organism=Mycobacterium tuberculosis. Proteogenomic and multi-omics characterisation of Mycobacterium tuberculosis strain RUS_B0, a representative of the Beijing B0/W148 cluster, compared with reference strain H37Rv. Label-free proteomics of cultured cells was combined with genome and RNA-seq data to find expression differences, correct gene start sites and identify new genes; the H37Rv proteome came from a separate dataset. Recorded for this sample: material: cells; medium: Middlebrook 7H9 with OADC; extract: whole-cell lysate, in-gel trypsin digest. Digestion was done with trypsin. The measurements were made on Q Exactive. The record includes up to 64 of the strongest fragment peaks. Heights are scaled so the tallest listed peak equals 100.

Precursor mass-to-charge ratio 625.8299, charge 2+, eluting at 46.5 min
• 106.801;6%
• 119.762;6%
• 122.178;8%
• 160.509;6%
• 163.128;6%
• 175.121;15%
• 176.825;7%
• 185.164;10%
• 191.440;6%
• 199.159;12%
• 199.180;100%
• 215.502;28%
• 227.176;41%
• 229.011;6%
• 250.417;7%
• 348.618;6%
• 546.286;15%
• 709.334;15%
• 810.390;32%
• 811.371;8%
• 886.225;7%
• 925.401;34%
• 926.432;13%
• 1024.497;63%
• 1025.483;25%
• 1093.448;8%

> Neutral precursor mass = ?
(m/z − 1.00728) × 2 = 1249.645 Da.

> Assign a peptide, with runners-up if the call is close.
IIVDTYGGWAR (99%)

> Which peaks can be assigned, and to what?
175.121 is y1, 199.180 is a2, 227.176 is b2, 546.286 is y5, 709.334 is y6, 810.390 is y7, 925.401 is y8, 1024.497 is y9

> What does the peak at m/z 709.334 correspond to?
What appears at m/z 709.334 is y6, namely the last 6 residues (YGGWAR), charge 1+.